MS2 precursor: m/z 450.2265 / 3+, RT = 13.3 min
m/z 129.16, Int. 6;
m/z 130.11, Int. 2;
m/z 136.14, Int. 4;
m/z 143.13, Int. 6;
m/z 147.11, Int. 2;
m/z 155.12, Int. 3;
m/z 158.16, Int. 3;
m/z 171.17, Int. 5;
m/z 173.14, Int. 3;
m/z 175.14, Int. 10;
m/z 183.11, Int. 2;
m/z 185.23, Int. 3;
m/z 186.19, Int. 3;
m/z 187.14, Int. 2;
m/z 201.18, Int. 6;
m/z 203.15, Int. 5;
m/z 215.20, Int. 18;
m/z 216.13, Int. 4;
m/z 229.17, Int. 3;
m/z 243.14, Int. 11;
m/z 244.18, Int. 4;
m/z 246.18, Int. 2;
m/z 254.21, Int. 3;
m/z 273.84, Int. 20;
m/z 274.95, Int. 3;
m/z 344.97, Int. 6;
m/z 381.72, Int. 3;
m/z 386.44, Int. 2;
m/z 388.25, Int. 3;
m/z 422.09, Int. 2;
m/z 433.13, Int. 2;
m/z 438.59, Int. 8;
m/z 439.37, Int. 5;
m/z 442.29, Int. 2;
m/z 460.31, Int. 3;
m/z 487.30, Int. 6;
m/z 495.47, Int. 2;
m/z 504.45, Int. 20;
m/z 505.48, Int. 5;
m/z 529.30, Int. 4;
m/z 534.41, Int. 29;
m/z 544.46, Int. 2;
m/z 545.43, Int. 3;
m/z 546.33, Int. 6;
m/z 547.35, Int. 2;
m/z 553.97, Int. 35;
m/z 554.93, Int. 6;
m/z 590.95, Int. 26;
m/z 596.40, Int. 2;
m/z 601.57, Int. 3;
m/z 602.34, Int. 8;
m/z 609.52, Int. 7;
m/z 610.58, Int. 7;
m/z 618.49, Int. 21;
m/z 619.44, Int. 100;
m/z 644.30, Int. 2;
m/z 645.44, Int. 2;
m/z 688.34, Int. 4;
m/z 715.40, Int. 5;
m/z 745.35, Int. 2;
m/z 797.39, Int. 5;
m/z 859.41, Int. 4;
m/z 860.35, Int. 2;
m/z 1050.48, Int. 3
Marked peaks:
y1 +R 175.14
y3 +GR 388.25
y5 +GT 546.33
y5^2 273.84
y7^2 +TD 381.72
y9^2 +MN 504.45
y10^2 +V 553.97
y11^2 +E 618.49
b2 +IE 243.14
b6 688.34
y5-NH3 529.30
a2 215.20
y5+i 547.35
Interpretation: IEVMNTDGTGRR, 99%
Modified residues: none
Error: +0.9 ppm
Share of listed intensity explained: 32%
Bond coverage: 8 of 11
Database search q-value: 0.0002
From protein: Low-density lipoprotein receptor-related protein 6 (Lrp6, O88572)
Protein positions: 514-525
Measured neutral mass: 1347.658 Da
Residues the ladder does not order: M4-N5, G8-T9, G10-R11

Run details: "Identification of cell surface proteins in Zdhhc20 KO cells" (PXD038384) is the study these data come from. Derived from Mus musculus. Experimental condition: material: pancreatic cancer cells; genotype: wild type (parental); extract: cell surface biotinylation enrichment. Digestion protease: trypsin. MS instrument: Orbitrap Fusion Lumos | fragmentation: HCD. MS2 resolution: low (0.5 m/z tolerance).